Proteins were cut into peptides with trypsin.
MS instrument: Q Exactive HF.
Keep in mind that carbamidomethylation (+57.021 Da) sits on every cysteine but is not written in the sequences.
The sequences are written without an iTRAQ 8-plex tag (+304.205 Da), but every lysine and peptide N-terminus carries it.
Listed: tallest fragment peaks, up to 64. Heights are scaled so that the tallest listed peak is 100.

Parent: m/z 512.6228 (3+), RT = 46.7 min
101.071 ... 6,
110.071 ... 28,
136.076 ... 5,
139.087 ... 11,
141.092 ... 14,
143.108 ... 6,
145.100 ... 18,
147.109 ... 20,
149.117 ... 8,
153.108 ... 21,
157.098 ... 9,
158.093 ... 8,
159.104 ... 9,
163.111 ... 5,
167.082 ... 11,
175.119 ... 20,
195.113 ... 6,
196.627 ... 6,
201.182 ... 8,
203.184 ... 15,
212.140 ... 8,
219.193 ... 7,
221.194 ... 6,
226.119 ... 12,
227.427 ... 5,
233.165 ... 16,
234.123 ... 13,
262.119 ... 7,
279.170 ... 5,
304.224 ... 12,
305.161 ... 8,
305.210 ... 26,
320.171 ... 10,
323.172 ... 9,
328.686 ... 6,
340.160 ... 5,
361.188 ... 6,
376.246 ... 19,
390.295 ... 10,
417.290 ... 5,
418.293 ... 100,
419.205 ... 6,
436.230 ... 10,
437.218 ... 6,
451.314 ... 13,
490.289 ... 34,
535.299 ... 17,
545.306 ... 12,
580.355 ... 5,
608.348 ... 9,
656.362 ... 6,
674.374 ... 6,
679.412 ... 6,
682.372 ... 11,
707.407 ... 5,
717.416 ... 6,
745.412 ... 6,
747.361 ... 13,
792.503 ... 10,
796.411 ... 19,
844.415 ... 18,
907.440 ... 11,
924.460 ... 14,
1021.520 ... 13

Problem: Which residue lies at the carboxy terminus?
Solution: R, that is, arginine.

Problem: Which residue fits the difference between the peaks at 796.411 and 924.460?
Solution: The interval measures 128.049 and matches glutamine (Q), residue mass 128.059.

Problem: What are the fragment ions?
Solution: y1 +R at 175.119, y3 +NF at 436.230, y4 +V at 535.299, y5 +F at 682.372, y6 +N at 796.411, y7 +Q at 924.460, y8 +P at 1021.520, b1 +L at 418.293, y1-NH3 at 158.093, y2-NH3 at 305.161, y3-NH3 at 419.205, y7-NH3 at 907.440, internal-PPQ at 323.172, internal-PQN at 340.160, internal-NFV at 361.188, internal-PPQN at 437.218, immonium Q at 101.071

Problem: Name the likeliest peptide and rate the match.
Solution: LPPQNFVNFR (confident, 99%)

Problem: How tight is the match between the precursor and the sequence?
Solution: The mass error is -6.3 ppm, as the calculated m/z is 512.6260.